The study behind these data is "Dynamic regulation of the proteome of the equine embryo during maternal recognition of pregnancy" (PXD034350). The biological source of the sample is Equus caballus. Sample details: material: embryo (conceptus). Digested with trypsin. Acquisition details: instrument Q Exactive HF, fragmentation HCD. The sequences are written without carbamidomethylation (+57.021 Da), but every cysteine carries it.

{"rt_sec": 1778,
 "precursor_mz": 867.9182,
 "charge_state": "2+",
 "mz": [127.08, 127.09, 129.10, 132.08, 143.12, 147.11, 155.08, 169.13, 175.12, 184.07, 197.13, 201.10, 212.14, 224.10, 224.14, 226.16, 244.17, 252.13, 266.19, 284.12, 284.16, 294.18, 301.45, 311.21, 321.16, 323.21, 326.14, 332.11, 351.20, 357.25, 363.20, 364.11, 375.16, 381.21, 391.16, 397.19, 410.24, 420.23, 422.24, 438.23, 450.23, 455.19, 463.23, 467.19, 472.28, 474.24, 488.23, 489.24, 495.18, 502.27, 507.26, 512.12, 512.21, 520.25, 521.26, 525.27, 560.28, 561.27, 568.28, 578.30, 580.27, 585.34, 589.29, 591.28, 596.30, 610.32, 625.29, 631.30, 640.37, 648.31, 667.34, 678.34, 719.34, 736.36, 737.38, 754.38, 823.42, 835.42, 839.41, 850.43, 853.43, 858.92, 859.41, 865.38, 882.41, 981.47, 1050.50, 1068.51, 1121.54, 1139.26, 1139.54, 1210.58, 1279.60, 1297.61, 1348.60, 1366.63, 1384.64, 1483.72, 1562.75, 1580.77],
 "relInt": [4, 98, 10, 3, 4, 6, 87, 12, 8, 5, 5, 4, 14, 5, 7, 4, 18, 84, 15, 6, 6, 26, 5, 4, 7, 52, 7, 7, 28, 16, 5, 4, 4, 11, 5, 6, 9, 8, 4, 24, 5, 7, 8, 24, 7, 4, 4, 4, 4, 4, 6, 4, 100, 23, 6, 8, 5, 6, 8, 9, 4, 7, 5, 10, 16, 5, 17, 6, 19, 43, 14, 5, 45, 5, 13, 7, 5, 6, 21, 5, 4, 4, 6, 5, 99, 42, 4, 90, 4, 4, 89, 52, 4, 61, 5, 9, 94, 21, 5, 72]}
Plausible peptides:
#1 GPPVSSAASVYAGAGGSGSR: 0.90
Calculated mass: 1733.8333 Da; Share of listed intensity explained: 75%; Bonds covered: 16 of 19; Observed mass: 1733.822 Da; Residues whose order the peaks leave open: G16-S19
Peak identities: {"127.09": "a2", "155.08": "b2", "169.13": "internal-PV-CO", "175.12": "y1", "197.13": "internal-PV", "224.14": "a3", "252.13": "b3", "284.16": "internal-PVS", "294.18": "internal-PPV", "323.21": "a4", "351.20": "b4", "381.21": "internal-PPVS", "410.24": "a5", "420.23": "b5-H2O", "438.23": "b5", "463.23": "y5", "507.26": "b6-H2O", "520.25": "y6", "525.27": "b6", "561.27": "y13-H2O^2+", "578.30": "b7-H2O", "591.28": "y7", "596.30": "b7", "648.31": "y8", "667.34": "b8", "719.34": "y9", "736.36": "b9-H2O", "754.38": "b9", "835.42": "b10-H2O", "839.41": "y19^2+", "858.92": "p-H2O^2+", "859.41": "p-NH3^2+", "865.38": "y10-NH3", "882.41": "y10", "981.47": "y11", "1050.50": "y12-H2O", "1068.51": "y12", "1121.54": "y13-H2O", "1139.54": "y13", "1210.58": "y14", "1279.60": "y15-H2O", "1297.61": "y15", "1366.63": "y16-H2O", "1384.64": "y16", "1483.72": "y17", "1562.75": "y18-H2O", "1580.77": "y18"}